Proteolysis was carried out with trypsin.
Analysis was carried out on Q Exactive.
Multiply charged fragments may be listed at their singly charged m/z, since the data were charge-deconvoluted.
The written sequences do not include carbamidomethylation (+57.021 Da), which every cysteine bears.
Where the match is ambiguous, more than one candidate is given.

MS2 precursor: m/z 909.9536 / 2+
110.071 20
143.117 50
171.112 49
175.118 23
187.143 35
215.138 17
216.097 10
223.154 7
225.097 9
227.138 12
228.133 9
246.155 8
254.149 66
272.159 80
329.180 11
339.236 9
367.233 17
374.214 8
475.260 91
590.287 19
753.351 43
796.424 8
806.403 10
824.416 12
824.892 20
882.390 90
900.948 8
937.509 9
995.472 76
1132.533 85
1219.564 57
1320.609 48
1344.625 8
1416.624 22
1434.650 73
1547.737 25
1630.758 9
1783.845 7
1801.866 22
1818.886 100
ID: GITINTSHIEYDTQAR
Estimated confidence: 99%
Next best: none found
PTMs: none
Elemental formula: C77H123N23O28
Share of listed intensity explained: 94%
Backbone bonds with an ion: 14 of 15
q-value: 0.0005
Precursor neutral mass: 1817.893 Da
Order taken from the database: G1-I2
Annotated peaks: {"parent": 1818.886, "y4": 475.260, "y7": 882.390, "y9": 1132.533, "b3": 272.159, "y8": 995.472, "y12": 1434.650, "b3-H2O": 254.149, "y10": 1219.564, "a2": 143.117, "b2": 171.112, "y11": 1320.609, "y6": 753.351, "int(IT-CO)": 187.143, "y13": 1547.737, "y1": 175.118, "y14²⁺": 824.892, "imm(H)": 110.071, "y5": 590.287, "b4-H2O": 367.233, "int(IT)": 215.138, "b8": 824.416, "int(TIN)": 329.180, "int(NT)": 216.097, "b8-H2O": 806.403, "int(IN)": 228.133, "y14-H2O": 1630.758, "int(SH)": 225.097, "b9": 937.509, "parent-H2O²⁺": 900.948, "a8": 796.424, "y3": 374.214, "y2": 246.155, "b12": 1344.625}